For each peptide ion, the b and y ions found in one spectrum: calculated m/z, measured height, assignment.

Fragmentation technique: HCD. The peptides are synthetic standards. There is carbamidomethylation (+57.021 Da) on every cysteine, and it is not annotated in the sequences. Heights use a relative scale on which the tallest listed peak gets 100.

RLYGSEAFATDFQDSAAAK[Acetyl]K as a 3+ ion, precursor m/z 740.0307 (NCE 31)
147.113	13	y_1
317.218	34	y_2
388.255	30	y_3
389.198	12	b_7(2+)
433.256	4	b_3
459.293	29	y_4
462.732	3	b_8(2+)
504.261	3	y_9(2+)
530.330	14	y_5
548.775	6	b_10(2+)
617.362	30	y_6
706.352	33	b_6
732.389	59	y_7
777.389	100	b_7
860.447	32	y_8
924.457	58	b_8
995.495	41	b_9
1007.516	25	y_9
1096.542	10	b_10
1122.543	21	y_10
1211.569	50	b_11
1223.590	18	y_11
1294.627	10	y_12
1358.638	6	b_12

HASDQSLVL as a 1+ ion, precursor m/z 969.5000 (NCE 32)
209.103	77	b_2
231.170	2	y_2
296.135	18	b_3
411.162	51	b_4
539.221	48	b_5
626.253	46	b_6
739.337	88	b_7
838.405	100	b_8

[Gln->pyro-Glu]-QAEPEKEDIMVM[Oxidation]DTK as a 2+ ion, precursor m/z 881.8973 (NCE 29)
147.113	15	y_1
183.076	5	b_2
248.160	77	y_2
312.119	6	b_3
363.187	22	y_3
409.172	8	b_4
510.223	31	y_4
538.214	10	b_5
609.291	20	y_5
613.294	17	y_10(2+)
726.341	100	y_12(2+)
740.332	26	y_6
795.352	16	b_7
853.416	16	y_7
910.379	28	b_8
968.443	24	y_8
1023.463	17	b_9
1097.485	33	y_9
1154.503	11	b_10
1225.580	26	y_10
1253.572	13	b_11
1354.623	5	y_11
1451.676	13	y_12
1515.634	16	b_13

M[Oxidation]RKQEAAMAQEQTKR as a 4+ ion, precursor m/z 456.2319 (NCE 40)
175.119	98	y_1
202.634	4	y_3(2+)
266.664	3	y_4(2+)
280.652	11	b_4(2+)
303.214	37	y_2
304.144	7	b_2
331.185	15	y_5(2+)
345.174	17	b_5(2+)
380.692	25	b_6(2+)
395.214	7	y_6(2+)
404.262	100	y_3
416.211	68	b_7(2+)
430.733	41	y_7(2+)
432.239	20	b_3
481.731	28	b_8(2+)
517.250	19	b_9(2+)
531.772	13	y_9(2+)
532.320	81	y_4
560.297	12	b_4
567.290	3	y_10(2+)
581.279	9	b_10(2+)
661.363	100	y_5
689.340	7	b_5
760.377	11	b_6
789.421	38	y_6
831.414	12	b_7
860.458	50	y_7
991.499	8	y_8
1033.492	4	b_9

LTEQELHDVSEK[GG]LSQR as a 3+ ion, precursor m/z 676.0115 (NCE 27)
175.119	13	y_1
215.139	34	b_2
303.178	7	y_2
373.219	12	y_5(2+)
390.210	36	y_3
481.257	13	y_7(2+)
483.730	8	b_8(2+)
503.294	31	y_4
530.791	9	y_8(2+)
656.834	17	y_10(2+)
713.376	20	y_11(2+)
745.432	20	y_5
762.370	12	b_12(2+)
777.897	13	y_12(2+)
841.926	27	y_13(2+)
874.474	12	y_6
906.448	100	y_14(2+)
956.972	98	y_15(2+)
961.506	30	y_7
966.453	9	b_8
1065.521	29	b_9

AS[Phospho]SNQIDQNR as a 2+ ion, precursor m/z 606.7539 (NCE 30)
175.119	7	y_1
239.043	3	b_2
289.162	12	y_2
387.199	3	y_6(2+)
417.220	25	y_3
444.220	4	y_7(2+)
532.247	100	y_4
645.331	62	y_5
773.390	29	y_6
887.433	16	y_7
974.465	6	y_8